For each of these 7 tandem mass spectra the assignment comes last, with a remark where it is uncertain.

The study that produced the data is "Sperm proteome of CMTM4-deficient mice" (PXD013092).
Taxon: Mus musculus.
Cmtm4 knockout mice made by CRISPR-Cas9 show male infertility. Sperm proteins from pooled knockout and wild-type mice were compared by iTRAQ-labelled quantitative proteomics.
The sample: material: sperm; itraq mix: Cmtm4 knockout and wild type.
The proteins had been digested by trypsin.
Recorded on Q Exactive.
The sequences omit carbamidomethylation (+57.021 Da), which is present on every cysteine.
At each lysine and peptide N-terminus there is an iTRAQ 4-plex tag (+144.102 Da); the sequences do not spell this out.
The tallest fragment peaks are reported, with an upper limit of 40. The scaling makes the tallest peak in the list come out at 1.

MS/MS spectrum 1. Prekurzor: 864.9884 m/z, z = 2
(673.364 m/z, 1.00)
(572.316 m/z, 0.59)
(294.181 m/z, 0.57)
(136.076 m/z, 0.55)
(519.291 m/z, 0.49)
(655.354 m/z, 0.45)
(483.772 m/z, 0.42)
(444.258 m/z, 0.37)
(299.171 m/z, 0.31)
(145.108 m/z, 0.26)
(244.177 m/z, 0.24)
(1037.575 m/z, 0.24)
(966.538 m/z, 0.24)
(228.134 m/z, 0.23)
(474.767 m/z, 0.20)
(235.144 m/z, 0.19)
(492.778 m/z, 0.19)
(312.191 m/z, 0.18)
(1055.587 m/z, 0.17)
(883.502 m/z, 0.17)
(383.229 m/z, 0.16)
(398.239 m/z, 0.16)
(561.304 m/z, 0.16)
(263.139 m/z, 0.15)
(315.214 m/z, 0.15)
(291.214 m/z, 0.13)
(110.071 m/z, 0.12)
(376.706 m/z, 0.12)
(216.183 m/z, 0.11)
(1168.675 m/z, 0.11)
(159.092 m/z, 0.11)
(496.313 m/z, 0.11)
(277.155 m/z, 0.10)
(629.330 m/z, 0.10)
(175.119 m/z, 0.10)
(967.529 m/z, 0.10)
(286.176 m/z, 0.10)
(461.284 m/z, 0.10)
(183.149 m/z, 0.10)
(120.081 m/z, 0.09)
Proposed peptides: no confident match

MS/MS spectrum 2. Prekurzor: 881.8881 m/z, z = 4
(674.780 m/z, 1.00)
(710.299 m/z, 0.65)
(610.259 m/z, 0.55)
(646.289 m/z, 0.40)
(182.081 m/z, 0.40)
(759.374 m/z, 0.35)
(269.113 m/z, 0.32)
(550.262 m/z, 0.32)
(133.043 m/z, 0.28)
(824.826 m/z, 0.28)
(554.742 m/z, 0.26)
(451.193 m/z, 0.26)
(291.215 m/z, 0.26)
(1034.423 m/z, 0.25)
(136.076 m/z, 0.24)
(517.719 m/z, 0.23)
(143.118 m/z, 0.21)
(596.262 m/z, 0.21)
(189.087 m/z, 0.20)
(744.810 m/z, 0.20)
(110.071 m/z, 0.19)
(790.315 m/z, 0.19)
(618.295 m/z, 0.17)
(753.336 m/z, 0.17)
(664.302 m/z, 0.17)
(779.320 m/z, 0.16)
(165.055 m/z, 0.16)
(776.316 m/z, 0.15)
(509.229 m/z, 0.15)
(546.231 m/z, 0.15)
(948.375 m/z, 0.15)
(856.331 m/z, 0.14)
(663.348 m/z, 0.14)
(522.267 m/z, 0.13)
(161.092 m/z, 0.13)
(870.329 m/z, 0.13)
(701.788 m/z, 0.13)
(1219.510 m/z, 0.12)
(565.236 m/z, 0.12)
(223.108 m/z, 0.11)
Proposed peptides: unknown

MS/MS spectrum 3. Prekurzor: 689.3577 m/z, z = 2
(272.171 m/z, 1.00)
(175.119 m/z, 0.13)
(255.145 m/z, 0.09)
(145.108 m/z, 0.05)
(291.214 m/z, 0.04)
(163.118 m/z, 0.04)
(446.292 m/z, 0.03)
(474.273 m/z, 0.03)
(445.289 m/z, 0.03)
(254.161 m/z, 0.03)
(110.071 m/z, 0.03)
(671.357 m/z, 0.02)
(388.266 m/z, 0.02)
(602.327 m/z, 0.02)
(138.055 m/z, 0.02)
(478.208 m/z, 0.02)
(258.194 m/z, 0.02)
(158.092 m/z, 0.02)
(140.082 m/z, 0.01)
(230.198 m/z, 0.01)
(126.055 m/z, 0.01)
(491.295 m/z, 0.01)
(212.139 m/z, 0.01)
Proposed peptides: not identified

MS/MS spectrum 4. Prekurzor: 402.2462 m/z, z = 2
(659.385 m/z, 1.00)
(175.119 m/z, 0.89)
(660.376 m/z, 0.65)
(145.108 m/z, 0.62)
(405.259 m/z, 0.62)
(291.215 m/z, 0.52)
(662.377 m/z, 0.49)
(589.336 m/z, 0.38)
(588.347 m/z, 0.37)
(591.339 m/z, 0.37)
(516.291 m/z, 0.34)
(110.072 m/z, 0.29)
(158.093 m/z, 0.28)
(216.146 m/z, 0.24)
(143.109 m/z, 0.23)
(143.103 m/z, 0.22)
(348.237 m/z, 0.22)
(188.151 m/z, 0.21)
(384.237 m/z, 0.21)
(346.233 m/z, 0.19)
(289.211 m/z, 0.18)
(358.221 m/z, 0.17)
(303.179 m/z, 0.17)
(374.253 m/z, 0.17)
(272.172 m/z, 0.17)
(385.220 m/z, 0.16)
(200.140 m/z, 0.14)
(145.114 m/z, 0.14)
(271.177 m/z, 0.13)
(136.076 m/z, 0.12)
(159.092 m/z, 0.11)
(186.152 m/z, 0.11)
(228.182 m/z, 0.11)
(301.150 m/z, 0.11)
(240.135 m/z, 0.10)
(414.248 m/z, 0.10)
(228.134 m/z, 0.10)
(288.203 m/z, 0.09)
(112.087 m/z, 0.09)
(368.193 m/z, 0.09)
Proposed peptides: none found

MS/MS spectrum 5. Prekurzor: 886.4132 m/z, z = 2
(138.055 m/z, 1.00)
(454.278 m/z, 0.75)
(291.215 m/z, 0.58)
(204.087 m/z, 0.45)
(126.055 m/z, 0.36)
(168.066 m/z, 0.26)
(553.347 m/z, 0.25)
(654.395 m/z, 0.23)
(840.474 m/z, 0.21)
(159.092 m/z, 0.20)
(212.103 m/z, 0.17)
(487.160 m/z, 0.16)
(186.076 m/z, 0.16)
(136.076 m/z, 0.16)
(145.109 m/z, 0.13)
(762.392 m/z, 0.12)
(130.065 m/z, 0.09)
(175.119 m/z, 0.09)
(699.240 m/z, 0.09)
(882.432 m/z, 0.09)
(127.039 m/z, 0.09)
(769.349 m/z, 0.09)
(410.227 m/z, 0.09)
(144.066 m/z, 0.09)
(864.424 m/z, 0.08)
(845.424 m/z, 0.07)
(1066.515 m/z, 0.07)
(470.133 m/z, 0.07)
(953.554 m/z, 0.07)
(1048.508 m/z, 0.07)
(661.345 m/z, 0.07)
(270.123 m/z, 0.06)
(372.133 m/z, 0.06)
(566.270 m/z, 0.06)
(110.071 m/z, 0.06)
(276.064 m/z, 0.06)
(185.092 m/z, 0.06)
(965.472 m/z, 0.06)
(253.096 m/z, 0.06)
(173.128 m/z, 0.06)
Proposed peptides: no peptide assigned

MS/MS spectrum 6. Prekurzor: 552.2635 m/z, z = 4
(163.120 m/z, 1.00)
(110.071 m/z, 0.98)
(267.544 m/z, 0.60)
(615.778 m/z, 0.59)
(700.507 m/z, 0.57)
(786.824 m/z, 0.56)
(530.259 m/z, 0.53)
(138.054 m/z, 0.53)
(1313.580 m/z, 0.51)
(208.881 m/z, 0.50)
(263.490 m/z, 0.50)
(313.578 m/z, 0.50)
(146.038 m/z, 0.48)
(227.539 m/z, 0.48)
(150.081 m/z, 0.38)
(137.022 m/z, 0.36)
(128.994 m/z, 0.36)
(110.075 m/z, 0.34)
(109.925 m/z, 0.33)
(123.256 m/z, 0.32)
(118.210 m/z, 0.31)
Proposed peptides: no confident match

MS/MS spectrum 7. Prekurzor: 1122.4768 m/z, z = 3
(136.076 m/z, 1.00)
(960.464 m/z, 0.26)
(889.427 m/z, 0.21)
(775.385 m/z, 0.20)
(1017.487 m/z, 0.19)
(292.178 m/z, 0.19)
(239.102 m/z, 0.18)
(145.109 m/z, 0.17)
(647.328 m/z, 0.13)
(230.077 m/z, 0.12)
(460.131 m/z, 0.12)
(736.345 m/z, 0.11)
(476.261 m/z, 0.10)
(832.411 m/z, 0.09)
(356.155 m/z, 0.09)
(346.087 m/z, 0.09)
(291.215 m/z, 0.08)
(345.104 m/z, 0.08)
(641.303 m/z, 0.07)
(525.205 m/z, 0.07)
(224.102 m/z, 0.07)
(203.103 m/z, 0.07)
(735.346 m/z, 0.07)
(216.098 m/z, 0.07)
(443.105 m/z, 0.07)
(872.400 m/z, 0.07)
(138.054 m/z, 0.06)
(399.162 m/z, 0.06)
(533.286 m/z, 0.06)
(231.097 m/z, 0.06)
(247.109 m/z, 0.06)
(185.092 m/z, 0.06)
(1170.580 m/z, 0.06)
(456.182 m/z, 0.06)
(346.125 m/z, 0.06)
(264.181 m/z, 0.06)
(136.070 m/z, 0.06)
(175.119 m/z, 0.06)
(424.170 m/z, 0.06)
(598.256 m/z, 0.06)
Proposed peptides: no confident match